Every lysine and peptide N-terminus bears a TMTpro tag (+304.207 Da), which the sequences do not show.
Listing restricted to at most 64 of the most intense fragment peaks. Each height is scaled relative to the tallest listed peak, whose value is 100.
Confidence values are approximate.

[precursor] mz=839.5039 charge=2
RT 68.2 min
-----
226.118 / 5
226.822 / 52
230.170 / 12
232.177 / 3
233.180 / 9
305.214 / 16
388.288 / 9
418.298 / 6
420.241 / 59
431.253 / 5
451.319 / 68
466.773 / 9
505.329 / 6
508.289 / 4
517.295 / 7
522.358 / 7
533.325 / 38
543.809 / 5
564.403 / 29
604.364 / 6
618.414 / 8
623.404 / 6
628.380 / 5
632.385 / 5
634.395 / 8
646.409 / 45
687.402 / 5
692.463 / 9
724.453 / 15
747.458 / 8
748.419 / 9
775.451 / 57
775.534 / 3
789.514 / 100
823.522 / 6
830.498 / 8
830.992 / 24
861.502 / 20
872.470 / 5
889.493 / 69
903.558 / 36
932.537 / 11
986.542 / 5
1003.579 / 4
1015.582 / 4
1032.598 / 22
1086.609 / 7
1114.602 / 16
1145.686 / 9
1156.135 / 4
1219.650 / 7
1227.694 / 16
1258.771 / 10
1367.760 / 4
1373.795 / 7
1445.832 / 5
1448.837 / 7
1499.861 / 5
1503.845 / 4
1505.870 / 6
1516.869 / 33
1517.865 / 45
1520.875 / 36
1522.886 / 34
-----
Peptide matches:
- DLLENPQLK 0.99
Elemental formula: C63[13C]14H130N14[15N]4O22
Monoisotopic mass: 1676.9958 Da
Share of listed intensity explained: 62%
Protein's organism: Bdellovibrio bacteriovorus
Observed mass: 1676.993 Da
Annotation: {"y1": 451.319, "y2": 564.403, "y3": 692.463, "y4": 789.514, "y5": 903.558, "y6": 1032.598, "y7": 1145.686, "y8": 1258.771, "b1": 420.241, "b2": 533.325, "b3": 646.409, "b4": 775.451, "b5": 889.493, "b6": 986.542, "b7": 1114.602, "b8": 1227.694, "y6-NH3": 1015.582, "y6-NH3 2+": 508.289, "b5-NH3": 872.470, "a2": 505.329, "a3": 618.414, "a4": 747.458, "a7": 1086.609, "precursor-H2O 2+": 830.498, "precursor-NH3 2+": 830.992, "int PQ": 226.118, "cleaved tag": 305.214}
Likely interfering peptide: IADGSIATADMANSAVTTAK/3 at m/z 839.46, with y2 522.358, b3 604.364, y3 623.404, y4 724.453, b5 748.419, y5 823.522, b6 861.502, b7 932.537, b10 1219.650

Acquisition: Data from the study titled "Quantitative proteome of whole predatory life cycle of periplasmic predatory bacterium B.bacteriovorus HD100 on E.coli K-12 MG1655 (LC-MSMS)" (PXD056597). The sample was obtained from Bdellovibrio bacteriovorus HD100. The sample: strain: HD100 and K-12 MG1655; material: cell pellet; genotype: wild type; medium: Ca/HEPES buffer. The enzyme used for digestion was trypsin. Mass spectrometer: Orbitrap Fusion Lumos.